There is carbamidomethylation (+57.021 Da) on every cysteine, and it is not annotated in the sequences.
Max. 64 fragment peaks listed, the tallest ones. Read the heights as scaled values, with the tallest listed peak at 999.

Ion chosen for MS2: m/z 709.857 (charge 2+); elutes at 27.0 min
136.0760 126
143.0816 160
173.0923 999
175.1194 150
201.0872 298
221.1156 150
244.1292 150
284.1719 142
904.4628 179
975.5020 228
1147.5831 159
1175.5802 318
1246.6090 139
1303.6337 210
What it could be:
* GGPPRPAEAAAAEAGP (confidence 0.90)
Modifications: none
Monoisotopic mass: 1417.6950 Da
Explained intensity: 83%
Cleavages seen: 5 of 15
Source protein: HHIP like 2 (HHIPL2, F6TAH8)
Residues: 742-757
Organism: Equus caballus
Measured neutral mass: 1417.699 Da
Residues whose order the peaks leave open: G1-A10, A12-E13
What each peak is: 143.0816 internal-AA, 173.0923 y2, 201.0872 internal-AE, 244.1292 y3, 904.4628 b10, 975.5020 b11, 1147.5831 a13, 1175.5802 b13, 1246.6090 b14, 1303.6337 b15

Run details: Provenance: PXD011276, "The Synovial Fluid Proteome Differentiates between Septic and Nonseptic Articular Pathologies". The sample originates from Equus caballus. Experimental condition: material: synovial fluid; health: osteoarthritis; extract: ProteoMiner low-abundance protein enrichment, on-bead tryptic digest. Protease used: trypsin. The instrument was Q Exactive.